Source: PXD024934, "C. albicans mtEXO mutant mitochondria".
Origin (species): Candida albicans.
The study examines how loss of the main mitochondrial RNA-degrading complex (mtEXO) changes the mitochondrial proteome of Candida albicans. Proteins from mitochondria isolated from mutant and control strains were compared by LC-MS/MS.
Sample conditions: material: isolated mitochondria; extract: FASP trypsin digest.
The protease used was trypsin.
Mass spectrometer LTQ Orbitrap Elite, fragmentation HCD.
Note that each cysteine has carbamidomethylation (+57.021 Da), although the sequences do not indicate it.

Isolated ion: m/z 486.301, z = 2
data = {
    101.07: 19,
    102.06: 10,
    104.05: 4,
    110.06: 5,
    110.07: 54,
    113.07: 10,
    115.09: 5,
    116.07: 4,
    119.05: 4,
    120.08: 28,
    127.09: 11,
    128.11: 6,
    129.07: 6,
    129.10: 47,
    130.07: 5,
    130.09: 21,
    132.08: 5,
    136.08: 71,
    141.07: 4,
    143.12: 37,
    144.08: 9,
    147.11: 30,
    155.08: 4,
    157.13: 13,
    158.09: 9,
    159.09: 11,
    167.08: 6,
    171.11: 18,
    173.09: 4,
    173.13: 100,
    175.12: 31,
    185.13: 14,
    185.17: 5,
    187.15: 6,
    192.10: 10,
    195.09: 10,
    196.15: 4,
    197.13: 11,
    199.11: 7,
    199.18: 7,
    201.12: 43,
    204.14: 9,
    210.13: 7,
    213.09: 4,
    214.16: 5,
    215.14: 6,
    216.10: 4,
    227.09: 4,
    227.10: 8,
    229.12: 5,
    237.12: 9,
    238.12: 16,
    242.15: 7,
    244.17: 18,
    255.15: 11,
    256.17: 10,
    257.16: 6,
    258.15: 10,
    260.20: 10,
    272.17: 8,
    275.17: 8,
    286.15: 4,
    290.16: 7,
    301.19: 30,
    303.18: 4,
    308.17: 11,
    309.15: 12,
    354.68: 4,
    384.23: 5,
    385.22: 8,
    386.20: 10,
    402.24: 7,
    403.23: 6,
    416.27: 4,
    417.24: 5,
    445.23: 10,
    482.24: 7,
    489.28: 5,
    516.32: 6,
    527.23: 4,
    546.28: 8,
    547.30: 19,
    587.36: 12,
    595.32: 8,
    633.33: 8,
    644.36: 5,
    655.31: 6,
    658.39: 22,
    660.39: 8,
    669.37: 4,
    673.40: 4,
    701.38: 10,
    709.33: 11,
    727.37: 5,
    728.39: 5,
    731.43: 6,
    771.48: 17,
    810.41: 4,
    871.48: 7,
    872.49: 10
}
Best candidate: TVIAALQQK
Probability: 99%
Elemental formula: C43H78N12O13 | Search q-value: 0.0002 | Species: Candida albicans | Residues the ladder does not order: T1-V2
Peak labels:
147.11  y1
275.17  y2
403.23  y3
516.32  y4
587.36  y5
658.39  y6
771.48  y7
201.12  b2
129.10  y1-H2O
130.09  y1-NH3
257.16  y2-H2O
258.15  y2-NH3
385.22  y3-H2O
386.20  y3-NH3
173.13  a2
256.17  int. IAA
384.23  int. AALQ
101.07  imm. Q